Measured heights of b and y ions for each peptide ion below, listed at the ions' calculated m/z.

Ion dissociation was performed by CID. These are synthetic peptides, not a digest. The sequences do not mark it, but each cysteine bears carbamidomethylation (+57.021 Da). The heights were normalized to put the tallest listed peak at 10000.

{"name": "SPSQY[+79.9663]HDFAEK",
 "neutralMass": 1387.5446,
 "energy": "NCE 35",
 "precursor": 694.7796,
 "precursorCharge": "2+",
 "peakList": [[276.155, 200, "y2"], [347.193, 400, "y3"], [390.639, 100, "b6++"], [400.183, 100, "b4"], [494.261, 1801, "y4"], [495.192, 300, "y7++"], [521.687, 100, "b8++"], [557.206, 100, "b9++"], [559.221, 600, "y8++"], [602.737, 10000, "y9++"], [609.288, 600, "y5"], [621.727, 800, "b10++"], [643.212, 300, "b5"], [651.264, 1400, "y10++"], [746.347, 800, "y6"], [780.271, 200, "b6"], [895.298, 1000, "b7"], [989.376, 1000, "y7"], [1042.367, 500, "b8"], [1113.404, 600, "b9"], [1117.435, 300, "y8"], [1204.467, 600, "y9"], [1242.446, 1200, "b10"]]}

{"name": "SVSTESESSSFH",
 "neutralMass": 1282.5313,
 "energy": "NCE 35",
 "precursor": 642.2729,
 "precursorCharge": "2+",
 "peakList": [[187.108, 500, "b2"], [274.140, 700, "b3"], [303.145, 600, "y2"], [375.187, 900, "b4"], [390.177, 2400, "y3"], [455.183, 500, "y8++"], [477.209, 2700, "y4"], [504.230, 2400, "b5"], [505.707, 900, "y9++"], [549.223, 8701, "y10++"], [564.241, 4900, "y5"], [591.262, 1100, "b6"], [598.757, 1300, "y11++"], [693.284, 2800, "y6"], [720.305, 1000, "b7"], [780.316, 9502, "y7"], [807.337, 1100, "b8"], [894.369, 3799, "b9"], [909.358, 3201, "y8"], [981.401, 200, "b10"], [1010.406, 2400, "y9"], [1097.438, 10000, "y10"], [1128.469, 500, "b11"]]}

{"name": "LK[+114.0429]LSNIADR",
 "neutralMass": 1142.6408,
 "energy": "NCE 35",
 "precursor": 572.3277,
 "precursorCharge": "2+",
 "peakList": [[175.119, 300, "y1"], [290.146, 300, "y2"], [356.229, 2200, "b2"], [361.183, 1100, "y3"], [469.313, 2000, "b3"], [474.267, 600, "y4"], [485.272, 100, "b8++"], [515.786, 3000, "y8++"], [556.345, 500, "b4"], [588.310, 800, "y5"], [670.388, 300, "b5"], [675.342, 4299, "y6"], [783.472, 600, "b6"], [788.426, 10000, "y7"], [854.509, 300, "b7"], [969.536, 500, "b8"]]}

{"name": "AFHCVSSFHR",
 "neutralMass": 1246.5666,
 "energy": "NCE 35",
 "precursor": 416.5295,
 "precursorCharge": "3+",
 "peakList": [[156.593, 370, "y2++"], [175.119, 741, "y1"], [219.113, 864, "b2"], [230.127, 617, "y3++"], [258.605, 123, "b4++"], [273.643, 1111, "y4++"], [308.139, 617, "b5++"], [312.178, 2345, "y2"], [317.159, 1358, "y5++"], [351.655, 988, "b6++"], [356.172, 864, "b3"], [366.693, 247, "y6++"], [395.171, 370, "b7++"], [446.708, 2839, "y7++"], [459.246, 2345, "y3"], [515.238, 10000, "y8++"], [516.202, 4937, "b4"], [537.235, 617, "b9++"], [546.278, 3704, "y4"], [588.772, 617, "y9++"], [615.271, 988, "b5"], [633.310, 2099, "y5"], [702.303, 494, "b6"], [732.379, 370, "y6"], [789.335, 247, "b7"], [892.409, 247, "y7"]]}

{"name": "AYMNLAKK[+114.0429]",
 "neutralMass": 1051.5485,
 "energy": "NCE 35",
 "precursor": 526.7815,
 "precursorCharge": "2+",
 "peakList": [[235.108, 4299, "b2"], [261.156, 500, "y1"], [366.148, 900, "b3"], [389.251, 2600, "y2"], [396.707, 200, "b7++"], [409.731, 7500, "y6++"], [460.288, 9199, "y3"], [480.191, 1200, "b4"], [491.263, 2100, "y7++"], [573.372, 3501, "y4"], [593.275, 2700, "b5"], [664.312, 900, "b6"], [687.415, 8398, "y5"], [792.407, 300, "b7"], [818.455, 10000, "y6"]]}

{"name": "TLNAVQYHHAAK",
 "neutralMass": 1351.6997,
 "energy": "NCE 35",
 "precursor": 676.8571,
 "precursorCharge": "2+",
 "peakList": [[215.139, 500, "b2"], [218.150, 400, "y2"], [289.187, 1000, "y3"], [329.182, 900, "b3"], [400.219, 1899, "b4"], [426.246, 2900, "y4"], [427.717, 400, "y7++"], [464.238, 500, "b8++"], [477.251, 700, "y8++"], [499.287, 900, "b5"], [512.770, 700, "y9++"], [532.767, 300, "b9++"], [563.305, 3101, "y5"], [568.286, 1700, "b10++"], [569.791, 10000, "y10++"], [603.804, 3101, "b11++"], [626.333, 1100, "y11++"], [627.346, 600, "b6"], [726.368, 5200, "y6"], [790.409, 600, "b7"], [854.427, 8398, "y7"], [927.468, 2800, "b8"], [953.495, 5098, "y8"], [1024.532, 2500, "y9"], [1064.527, 1899, "b9"], [1135.564, 2000, "b10"], [1138.575, 2800, "y10"], [1206.601, 1400, "b11"]]}

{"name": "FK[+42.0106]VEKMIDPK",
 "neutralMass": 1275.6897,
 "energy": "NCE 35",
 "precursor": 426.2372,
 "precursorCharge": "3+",
 "peakList": [[244.166, 3701, "y2"], [318.181, 200, "b2"], [459.760, 200, "b7++"], [480.265, 100, "y8++"], [517.273, 10000, "b8++"], [805.428, 100, "b6"]]}

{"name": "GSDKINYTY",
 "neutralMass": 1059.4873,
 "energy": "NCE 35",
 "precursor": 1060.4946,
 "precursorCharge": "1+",
 "peakList": [[388.183, 800, "b4"], [501.267, 5000, "b5"], [615.310, 2500, "b6"], [673.319, 200, "y5"], [778.373, 10000, "b7"], [801.414, 1400, "y6"], [879.421, 7700, "b8"], [916.441, 800, "y7"]]}

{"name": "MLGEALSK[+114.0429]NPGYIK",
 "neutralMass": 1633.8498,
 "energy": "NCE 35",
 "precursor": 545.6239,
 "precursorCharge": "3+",
 "peakList": [[245.132, 1000, "b2"], [260.197, 300, "y2"], [289.171, 200, "y5++"], [346.192, 100, "y6++"], [431.196, 200, "b4"], [467.261, 400, "y7++"], [472.747, 200, "b8++"], [480.282, 200, "y4"], [502.233, 800, "b5"], [510.777, 700, "y8++"], [529.769, 1200, "b9++"], [567.319, 400, "y9++"], [577.334, 1400, "y5"], [578.295, 400, "b10++"], [602.838, 600, "y10++"], [615.317, 500, "b6"], [667.359, 300, "y11++"], [688.337, 300, "b12++"], [691.377, 600, "y6"], [695.870, 10000, "y12++"], [744.879, 200, "b13++"], [752.412, 5000, "y13++"], [1020.547, 200, "y8"]]}

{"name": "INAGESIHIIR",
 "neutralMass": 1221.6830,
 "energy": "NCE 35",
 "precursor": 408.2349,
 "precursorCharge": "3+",
 "peakList": [[175.119, 300, "y1"], [201.147, 300, "y3++"], [228.134, 2300, "b2"], [269.677, 600, "y4++"], [288.203, 1100, "y2"], [299.171, 700, "b3"], [326.219, 200, "y5++"], [356.193, 100, "b4"], [369.735, 1200, "y6++"], [401.287, 5801, "y3"], [434.256, 1400, "y7++"], [462.767, 8398, "y8++"], [468.251, 300, "b9++"], [485.235, 200, "b5"], [498.285, 9600, "y9++"], [524.793, 200, "b10++"], [538.346, 1300, "y4"], [555.307, 10000, "y10++"], [738.462, 100, "y6"], [822.410, 200, "b8"]]}

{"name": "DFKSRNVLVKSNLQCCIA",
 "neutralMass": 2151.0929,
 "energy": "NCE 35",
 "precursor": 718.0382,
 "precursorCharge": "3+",
 "peakList": [[263.103, 179, "b2"], [363.170, 357, "y3"], [424.225, 357, "b7++"], [480.767, 893, "b8++"], [523.200, 1250, "y4"], [530.301, 2679, "b9++"], [547.260, 179, "y9++"], [594.348, 1964, "b10++"], [596.794, 357, "y10++"], [634.331, 357, "b5"], [637.864, 1250, "b11++"], [651.259, 10000, "y5"], [653.336, 714, "y11++"], [694.886, 1607, "b12++"], [702.871, 714, "y12++"], [751.428, 3215, "b13++"], [764.343, 357, "y6"], [815.457, 3749, "b14++"], [837.943, 536, "y14++"], [847.442, 536, "b7"], [878.386, 357, "y7"], [881.459, 714, "y15++"], [895.473, 4106, "b15++"], [945.506, 893, "y16++"], [960.526, 357, "b8"], [965.418, 714, "y8"], [975.488, 8928, "b16++"], [1032.030, 714, "b17++"], [1059.595, 1071, "b9"], [1093.513, 536, "y9"], [1192.581, 357, "y10"]]}

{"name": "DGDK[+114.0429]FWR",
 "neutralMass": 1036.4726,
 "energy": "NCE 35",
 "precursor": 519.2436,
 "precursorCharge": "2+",
 "peakList": [[173.056, 200, "b2"], [175.119, 1400, "y1"], [288.083, 800, "b3"], [361.198, 3999, "y2"], [375.706, 2300, "y4++"], [432.188, 100, "b6++"], [433.219, 1801, "y5++"], [461.730, 10000, "y6++"], [508.267, 3701, "y3"], [530.221, 700, "b4"], [677.289, 1600, "b5"], [750.405, 1500, "y4"], [863.368, 1700, "b6"], [865.432, 200, "y5"], [922.453, 200, "y6"]]}

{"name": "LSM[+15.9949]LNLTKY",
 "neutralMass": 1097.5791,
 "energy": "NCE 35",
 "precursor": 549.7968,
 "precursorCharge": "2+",
 "peakList": [[182.081, 4902, "y1"], [201.123, 980, "b2"], [262.658, 392, "y4++"], [310.176, 5293, "y2"], [348.159, 1569, "b3"], [411.224, 3921, "y3"], [449.739, 6860, "y7++"], [459.260, 10000, "b8++"], [461.243, 1765, "b4"], [493.255, 2157, "y8++"], [524.308, 2157, "y4"], [575.286, 2157, "b5"], [638.351, 3137, "y5"], [688.370, 2744, "b6"], [751.435, 3333, "y6"], [789.417, 6860, "b7"], [898.470, 3530, "y7"], [917.512, 8628, "b8"], [985.502, 1569, "y8"]]}

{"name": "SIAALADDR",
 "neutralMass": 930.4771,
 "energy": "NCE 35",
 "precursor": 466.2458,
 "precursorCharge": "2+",
 "peakList": [[175.119, 200, "y1"], [201.123, 3000, "b2"], [272.160, 1801, "b3"], [290.146, 1000, "y2"], [343.198, 2200, "b4"], [366.188, 900, "y7++"], [405.173, 2500, "y3"], [456.282, 3501, "b5"], [476.210, 6299, "y4"], [527.319, 1300, "b6"], [589.294, 3701, "y5"], [642.346, 400, "b7"], [660.331, 2400, "y6"], [731.368, 10000, "y7"]]}